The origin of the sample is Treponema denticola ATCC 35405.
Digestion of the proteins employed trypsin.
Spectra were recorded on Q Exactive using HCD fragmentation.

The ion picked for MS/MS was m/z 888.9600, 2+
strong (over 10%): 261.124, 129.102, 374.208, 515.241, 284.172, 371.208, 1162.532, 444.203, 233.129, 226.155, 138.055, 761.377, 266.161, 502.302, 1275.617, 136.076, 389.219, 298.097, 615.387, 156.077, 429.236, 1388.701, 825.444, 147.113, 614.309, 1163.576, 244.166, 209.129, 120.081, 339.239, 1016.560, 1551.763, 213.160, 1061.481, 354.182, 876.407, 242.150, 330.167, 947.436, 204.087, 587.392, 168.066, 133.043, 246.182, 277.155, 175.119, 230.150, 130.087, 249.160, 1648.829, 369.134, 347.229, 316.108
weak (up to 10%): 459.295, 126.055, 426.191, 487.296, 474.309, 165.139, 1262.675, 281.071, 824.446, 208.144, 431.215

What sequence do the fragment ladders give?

Neutral precursor mass: 1775.905 Da, from m/z 888.9600 at charge 2+.

For the y series, read from the C-terminus and start from water plus a proton (19.018):
y1 147.113: +128.095 = K
y2 284.172: +137.059 = H
y3 444.203: +160.031 = C(+57.02)
y4 515.241: +71.038 = A
y5 614.309: +99.068 = V
y6 761.377: +147.068 = F
y7 876.407: +115.030 = D
y8 947.436: +71.029 = A
y9 1061.481: +114.045 = N
y10 1162.532: +101.051 = T
y11 1275.617: +113.085 = L/I
y12 1388.701: +113.084 = L/I
y13 1551.763: +163.062 = Y
y14 1648.829: +97.066 = P
Delta (MH+ - last y): 128.08 = K

b series, read from the N-terminus, beginning at a proton (1.007):
b2 226.155: +225.148 = possibly K + P
b3 389.219: +163.064 = Y
b4 502.302: +113.083 = L/I
b5 615.387: +113.085 = L/I
b? 1262.675: +647.288 = residues not identified by this step

The peptide matched here is KPYLITNADFVAC(+57.02)HK; its mass is calculated as 1775.903 Da. The masses do not tell L from I, so that choice is not read from the ladders.

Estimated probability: 0.99
Peaks accounted for: 261.124 -> internal PY | 129.102 -> y1-18 | 374.208 -> internal PYL | 515.241 -> y4 | 284.172 -> y2 | 371.208 -> b3-18 | 1162.532 -> y10 | 444.203 -> y3 | 233.129 -> internal PY-28 | 226.155 -> b2 | 761.377 -> y6 | 266.161 -> y2-18 | 502.302 -> b4 | 1275.617 -> y11 | 136.076 -> imm(Y) | 389.219 -> b3 | 298.097 -> internal C(+57.02)H | 615.387 -> b5 | 1388.701 -> y12 | 147.113 -> y1 | 614.309 -> y5 | 209.129 -> b2-17 | 120.081 -> imm(F) | 1551.763 -> y13 | 1061.481 -> y9 | 876.407 -> y7 | 947.436 -> y8 | 587.392 -> a5 | 133.043 -> imm(C(cam)) | 277.155 -> internal YL | 130.087 -> y1-17 | 249.160 -> internal YL-28 | 1648.829 -> y14 | 369.134 -> internal AC(+57.02)H | 426.191 -> y3-18 | 487.296 -> internal PYLI | 474.309 -> a4 | 1262.675 -> b11 | 208.144 -> b2-18